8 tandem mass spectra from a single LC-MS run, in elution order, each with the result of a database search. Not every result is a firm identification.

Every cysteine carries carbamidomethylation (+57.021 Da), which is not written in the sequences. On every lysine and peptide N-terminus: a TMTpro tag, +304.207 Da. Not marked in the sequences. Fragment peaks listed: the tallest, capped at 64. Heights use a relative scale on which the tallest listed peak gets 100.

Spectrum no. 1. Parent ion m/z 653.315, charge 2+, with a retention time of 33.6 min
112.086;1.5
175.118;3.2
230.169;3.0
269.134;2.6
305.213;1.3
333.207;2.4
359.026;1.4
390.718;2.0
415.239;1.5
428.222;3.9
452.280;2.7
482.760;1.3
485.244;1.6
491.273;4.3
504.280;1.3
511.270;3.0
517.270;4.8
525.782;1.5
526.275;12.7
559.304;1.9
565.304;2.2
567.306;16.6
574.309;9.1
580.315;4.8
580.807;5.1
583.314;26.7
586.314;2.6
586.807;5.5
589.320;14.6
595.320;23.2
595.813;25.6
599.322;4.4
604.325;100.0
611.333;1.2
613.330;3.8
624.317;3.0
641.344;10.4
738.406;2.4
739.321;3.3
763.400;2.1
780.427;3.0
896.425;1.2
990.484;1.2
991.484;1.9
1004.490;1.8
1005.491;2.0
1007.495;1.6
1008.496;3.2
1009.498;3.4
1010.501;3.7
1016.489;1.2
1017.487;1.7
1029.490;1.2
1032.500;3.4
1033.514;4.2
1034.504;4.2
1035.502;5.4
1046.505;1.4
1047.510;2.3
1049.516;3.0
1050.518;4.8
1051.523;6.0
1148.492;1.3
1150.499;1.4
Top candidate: FDGRPSS(+79.97)R (0.85); alternatively FDGRPS(+79.97)SR (0.10)
Assignments (best match): 112.086 [imm(R-NH3)]; 175.118 [y1]; 305.213 [cleaved tag]; 390.718 [b4^2]; 428.222 [y4-H3PO4]; 452.280 [b1]; 482.760 [b6^2]; 517.270 [b7-H3PO4^2]; 567.306 [b2]; 604.325 [prec-H3PO4^2]; 641.344 [y6-H3PO4]; 739.321 [y6]; 763.400 [b4-NH3]; 780.427 [b4]

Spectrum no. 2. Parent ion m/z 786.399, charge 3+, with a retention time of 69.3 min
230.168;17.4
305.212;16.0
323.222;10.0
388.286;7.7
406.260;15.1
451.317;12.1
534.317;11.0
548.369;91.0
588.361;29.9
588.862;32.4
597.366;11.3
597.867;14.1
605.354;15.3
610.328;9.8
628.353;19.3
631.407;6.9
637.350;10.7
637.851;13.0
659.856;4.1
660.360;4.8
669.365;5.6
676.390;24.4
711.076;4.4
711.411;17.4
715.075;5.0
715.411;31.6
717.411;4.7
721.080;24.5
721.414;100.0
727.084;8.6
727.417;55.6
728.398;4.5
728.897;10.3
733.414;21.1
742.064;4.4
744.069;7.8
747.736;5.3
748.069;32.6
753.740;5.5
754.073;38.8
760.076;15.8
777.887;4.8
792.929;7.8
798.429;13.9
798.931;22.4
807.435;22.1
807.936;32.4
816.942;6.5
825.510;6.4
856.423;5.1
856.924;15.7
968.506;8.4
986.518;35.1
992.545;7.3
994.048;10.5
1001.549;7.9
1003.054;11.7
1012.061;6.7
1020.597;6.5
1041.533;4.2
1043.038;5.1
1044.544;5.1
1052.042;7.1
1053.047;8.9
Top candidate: TQAAGPSS(+79.97)PPRPPT(+79.97)PK (0.85); alternatively TQAAGPS(+79.97)SPPRPPT(+79.97)PK (0.10)
Assignments (best match): 305.212 [cleaved tag]; 406.260 [b1]; 451.317 [y1]; 534.317 [b2]; 548.369 [y2]; 588.361 [y8-H3PO4^2]; 588.862 [y8-H3PO4^2+i]; 605.354 [b3]; 631.407 [y3-H3PO4]; 637.350 [y8^2]; 637.851 [y8^2+i]; 676.390 [b4]; 733.414 [b5]; 753.740 [prec-H3PO4^3]; 825.510 [y5-H3PO4]; 856.423 [b14-H3PO4^2]; 986.518 [b8-H3PO4]

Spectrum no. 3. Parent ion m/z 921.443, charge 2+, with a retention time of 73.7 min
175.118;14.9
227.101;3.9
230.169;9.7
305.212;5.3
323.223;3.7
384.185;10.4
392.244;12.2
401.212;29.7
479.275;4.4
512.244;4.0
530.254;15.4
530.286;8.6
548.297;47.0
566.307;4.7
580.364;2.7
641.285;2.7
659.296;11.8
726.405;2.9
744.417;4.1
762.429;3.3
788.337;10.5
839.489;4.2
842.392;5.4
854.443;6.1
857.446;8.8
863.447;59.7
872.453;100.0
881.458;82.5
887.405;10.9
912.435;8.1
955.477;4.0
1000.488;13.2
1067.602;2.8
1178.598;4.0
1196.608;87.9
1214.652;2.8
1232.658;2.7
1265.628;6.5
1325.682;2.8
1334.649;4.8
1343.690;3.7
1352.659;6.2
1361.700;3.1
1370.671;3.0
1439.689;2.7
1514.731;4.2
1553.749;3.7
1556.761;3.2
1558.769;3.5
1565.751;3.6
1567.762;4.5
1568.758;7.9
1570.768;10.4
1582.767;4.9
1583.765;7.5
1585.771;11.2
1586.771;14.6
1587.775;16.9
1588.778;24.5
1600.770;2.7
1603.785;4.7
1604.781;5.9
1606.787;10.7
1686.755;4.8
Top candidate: SSS(+79.97)PVLVEEEPER (0.99)
Assignments: 175.118 [y1]; 227.101 [int. EP]; 305.212 [cleaved tag]; 384.185 [y3-NH3]; 392.244 [b1]; 401.212 [y3]; 479.275 [b2]; 512.244 [y4-H2O]; 530.254 [y4]; 548.297 [b3-H3PO4]; 641.285 [y5-H2O]; 659.296 [y5]; 744.417 [b5-H3PO4]; 788.337 [y6]; 842.392 [b5]; 872.453 [prec-H3PO4^2]; 887.405 [y7]; 912.435 [prec-H2O^2]; 955.477 [b6]; 1000.488 [y8]; 1178.598 [y10-H2O]; 1196.608 [y10]; 1214.652 [b9-H3PO4]; 1265.628 [y11-H3PO4]; 1343.690 [b10-H3PO4]; 1352.659 [y12-H3PO4]

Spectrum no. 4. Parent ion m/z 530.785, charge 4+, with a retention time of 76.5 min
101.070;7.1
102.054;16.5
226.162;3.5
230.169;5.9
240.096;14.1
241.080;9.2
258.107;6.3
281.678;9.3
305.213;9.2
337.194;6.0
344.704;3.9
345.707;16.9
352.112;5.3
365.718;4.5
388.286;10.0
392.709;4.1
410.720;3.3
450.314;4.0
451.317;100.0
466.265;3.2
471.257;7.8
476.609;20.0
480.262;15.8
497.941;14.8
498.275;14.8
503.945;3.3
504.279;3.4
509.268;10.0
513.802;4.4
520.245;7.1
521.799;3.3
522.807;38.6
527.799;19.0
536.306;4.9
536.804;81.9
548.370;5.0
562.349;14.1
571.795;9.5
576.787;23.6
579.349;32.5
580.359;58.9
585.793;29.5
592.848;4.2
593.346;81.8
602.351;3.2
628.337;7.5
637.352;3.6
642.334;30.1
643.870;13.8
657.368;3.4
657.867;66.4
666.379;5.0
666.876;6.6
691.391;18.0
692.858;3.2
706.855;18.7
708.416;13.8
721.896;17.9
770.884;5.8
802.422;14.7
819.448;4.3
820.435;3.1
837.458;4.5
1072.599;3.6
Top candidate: S(+79.97)ASRPSSLIEQEK (0.75); alternatively SAS(+79.97)RPSSLIEQEK (0.15)
Assignments (best match): 101.070 [imm(Q)]; 102.054 [imm(E)]; 226.162 [y1^2]; 240.096 [int. EQ-H2O]; 258.107 [int. EQ]; 281.678 [y2-H2O^2]; 305.213 [cleaved tag]; 344.704 [b4-H3PO4^2]; 345.707 [y3-H2O^2]; 410.720 [y4-NH3^2]; 451.317 [y1]; 480.262 [b7-H3PO4^2]; 520.245 [b7-H2O^2]; 536.804 [b8-H3PO4^2]; 562.349 [y2-H2O]; 576.787 [b8-H2O^2]; 580.359 [y2]; 585.793 [b8^2]; 593.346 [b9-H3PO4^2]; 642.334 [b9^2]; 657.867 [b10-H3PO4^2]; 691.391 [y3-NH3]; 706.855 [b10^2]; 708.416 [y3]; 721.896 [b11-H3PO4^2]; 770.884 [b11^2]; 819.448 [y4-H2O]; 820.435 [y4-NH3]; 837.458 [y4]; 1072.599 [b8-H3PO4]

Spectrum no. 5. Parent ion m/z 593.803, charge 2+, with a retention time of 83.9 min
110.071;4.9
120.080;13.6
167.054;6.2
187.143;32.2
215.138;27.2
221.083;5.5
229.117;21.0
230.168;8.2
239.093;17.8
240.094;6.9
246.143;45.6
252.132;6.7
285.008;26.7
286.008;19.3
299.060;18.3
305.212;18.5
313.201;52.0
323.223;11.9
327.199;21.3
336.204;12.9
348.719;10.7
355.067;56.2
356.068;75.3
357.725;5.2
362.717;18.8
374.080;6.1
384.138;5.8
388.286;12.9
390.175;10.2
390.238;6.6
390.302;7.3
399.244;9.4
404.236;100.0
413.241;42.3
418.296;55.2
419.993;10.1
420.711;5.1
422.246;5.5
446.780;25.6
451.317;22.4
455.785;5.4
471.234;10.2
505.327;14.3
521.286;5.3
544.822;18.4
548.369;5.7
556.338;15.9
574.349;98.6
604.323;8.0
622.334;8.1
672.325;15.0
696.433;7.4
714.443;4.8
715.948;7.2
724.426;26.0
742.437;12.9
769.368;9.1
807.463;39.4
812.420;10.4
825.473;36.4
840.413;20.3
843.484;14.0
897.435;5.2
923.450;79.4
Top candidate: LSS(+79.97)PATLN (0.99)
Assignments: 229.117 [y2-NH3]; 246.143 [y2]; 305.212 [cleaved tag]; 390.302 [a1]; 418.296 [b1]; 505.327 [b2]; 574.349 [b3-H3PO4]; 672.325 [b3]; 742.437 [b5-H3PO4]; 812.420 [a5]; 840.413 [b5]; 843.484 [b6-H3PO4]; 923.450 [b6-H2O]

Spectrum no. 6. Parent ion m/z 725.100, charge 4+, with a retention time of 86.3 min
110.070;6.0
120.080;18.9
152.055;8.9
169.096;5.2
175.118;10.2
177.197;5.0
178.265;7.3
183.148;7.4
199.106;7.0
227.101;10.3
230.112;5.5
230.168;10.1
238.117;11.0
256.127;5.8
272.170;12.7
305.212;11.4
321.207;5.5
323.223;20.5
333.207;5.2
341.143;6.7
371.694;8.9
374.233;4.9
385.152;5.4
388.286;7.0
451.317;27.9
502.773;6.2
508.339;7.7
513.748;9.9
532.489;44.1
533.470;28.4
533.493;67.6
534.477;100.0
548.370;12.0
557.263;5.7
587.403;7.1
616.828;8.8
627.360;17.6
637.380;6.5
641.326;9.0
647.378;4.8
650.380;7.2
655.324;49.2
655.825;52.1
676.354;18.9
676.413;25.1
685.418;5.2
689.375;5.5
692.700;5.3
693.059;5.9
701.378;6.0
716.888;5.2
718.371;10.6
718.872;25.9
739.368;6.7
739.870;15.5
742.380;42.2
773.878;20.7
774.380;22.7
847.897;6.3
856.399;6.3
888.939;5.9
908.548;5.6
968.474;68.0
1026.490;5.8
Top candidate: SRS(+79.97)PVDSPVPASM(+15.99)FAPEPSSPGAAR (0.40); alternatively S(+79.97)RSPVDSPVPASM(+15.99)FAPEPSSPGAAR (0.05)
Assignments (best match): 120.080 [imm(F)]; 175.118 [y1]; 238.117 [int. PAS-H2O]; 256.127 [int. PAS]; 305.212 [cleaved tag]; 371.694 [y8^2]; 513.748 [b6^2]; 557.263 [b7^2]; 655.324 [b9^2]; 655.825 [b9^2+i]; 739.368 [b11^2]; 742.380 [y8]; 773.878 [b12-H2O^2]; 774.380 [b12-H2O^2+i]; 856.399 [b13^2]; 968.474 [y10]; 1026.490 [b6]

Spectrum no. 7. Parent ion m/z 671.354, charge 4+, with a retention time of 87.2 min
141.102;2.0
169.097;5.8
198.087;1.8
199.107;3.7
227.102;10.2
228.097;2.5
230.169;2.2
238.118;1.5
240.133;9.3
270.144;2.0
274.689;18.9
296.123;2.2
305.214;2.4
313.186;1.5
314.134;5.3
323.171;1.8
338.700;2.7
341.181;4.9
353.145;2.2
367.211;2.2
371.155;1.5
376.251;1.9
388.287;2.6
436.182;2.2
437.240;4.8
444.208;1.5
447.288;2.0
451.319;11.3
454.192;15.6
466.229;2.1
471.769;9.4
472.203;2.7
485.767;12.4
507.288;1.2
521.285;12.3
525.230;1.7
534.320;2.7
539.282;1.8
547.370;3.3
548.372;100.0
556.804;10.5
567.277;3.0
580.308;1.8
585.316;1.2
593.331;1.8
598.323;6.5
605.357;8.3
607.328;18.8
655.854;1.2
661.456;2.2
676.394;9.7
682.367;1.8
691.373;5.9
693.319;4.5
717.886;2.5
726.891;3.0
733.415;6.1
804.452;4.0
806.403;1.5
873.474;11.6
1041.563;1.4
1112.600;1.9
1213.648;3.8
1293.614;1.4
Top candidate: AASAAGASPAATPAAPES(+79.97)GTIPK (0.90)
Assignments: 141.102 [int. PA-CO]; 169.097 [int. PA]; 199.107 [int. TP]; 227.102 [int. PE]; 240.133 [int. PAA]; 270.144 [int. ATP]; 274.689 [y2^2]; 305.214 [cleaved tag]; 341.181 [int. PAAT]; 376.251 [b1]; 447.288 [b2]; 451.319 [y1]; 466.229 [int. PAAPE]; 534.320 [b3]; 548.372 [y2]; 605.357 [b4]; 661.456 [y3]; 676.394 [b5]; 733.415 [b6]; 804.452 [b7]; 873.474 [b8-H2O]; 1041.563 [b10-H2O]; 1112.600 [b11-H2O]; 1213.648 [b12-H2O]

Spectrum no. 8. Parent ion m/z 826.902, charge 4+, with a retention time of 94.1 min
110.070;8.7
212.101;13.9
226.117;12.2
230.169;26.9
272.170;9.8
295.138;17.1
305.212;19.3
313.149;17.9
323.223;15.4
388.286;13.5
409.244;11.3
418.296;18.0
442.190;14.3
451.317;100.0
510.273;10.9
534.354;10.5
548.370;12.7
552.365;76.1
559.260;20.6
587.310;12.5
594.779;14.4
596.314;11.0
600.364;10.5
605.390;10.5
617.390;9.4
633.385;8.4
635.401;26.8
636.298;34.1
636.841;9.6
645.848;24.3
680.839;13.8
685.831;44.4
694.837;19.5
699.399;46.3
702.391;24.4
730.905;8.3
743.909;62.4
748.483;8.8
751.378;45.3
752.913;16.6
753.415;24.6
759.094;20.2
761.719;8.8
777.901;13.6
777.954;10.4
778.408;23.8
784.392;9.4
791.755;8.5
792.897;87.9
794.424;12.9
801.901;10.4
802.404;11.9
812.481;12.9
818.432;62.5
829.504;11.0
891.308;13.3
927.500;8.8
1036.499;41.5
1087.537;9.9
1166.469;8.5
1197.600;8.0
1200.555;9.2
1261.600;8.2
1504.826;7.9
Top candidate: SSRLS(+79.97)SDATVLTPNTESSCDLM(+15.99)TK (0.35); alternatively S(+79.97)SRLSSDATVLTPNTESSCDLM(+15.99)TK (0.35); alternatively SS(+79.97)RLSSDATVLTPNTESSCDLM(+15.99)TK (0.25)
Assignments (best match): 212.101 [int. PN]; 295.138 [int. TPN-H2O]; 305.212 [cleaved tag]; 313.149 [int. TPN]; 409.244 [b5-H3PO4^2]; 442.190 [int. PNTE]; 451.317 [y1]; 510.273 [b7-H3PO4^2]; 534.354 [y2-H2O]; 552.365 [y2]; 559.260 [b7^2]; 594.779 [b8^2]; 596.314 [b9-H3PO4^2]; 635.401 [y3-CH4SO]; 636.298 [b9-H2O^2]; 645.848 [b10-H3PO4^2]; 685.831 [b10-H2O^2]; 694.837 [b10^2]; 699.399 [y3]; 702.391 [b11-H3PO4^2]; 748.483 [y4-CH4SO]; 751.378 [b11^2]; 752.913 [b12-H3PO4^2]; 753.415 [b12-H3PO4^2+i]; 792.897 [b12-H2O^2]; 801.901 [b12^2]; 802.404 [prec-H3PO4^4]; 812.481 [y4]; 927.500 [y5]; 1087.537 [y6]; 1197.600 [y8-CH4SO]; 1261.600 [y8]; 1504.826 [b12-H3PO4]

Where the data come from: Phosphoproteomics runs (pSer/pThr/pTyr) of TMT-labelled multiplexed samples, acquired in several TMT batches, each fractionated before LC-MS. TMT-labelled peptides enriched for phosphopeptides (pS/pT/pY), fractionated, analysed by LC-MS with a 180 min gradient. Proteolytic enzyme: trypsin. Fragment ions were generated by HCD.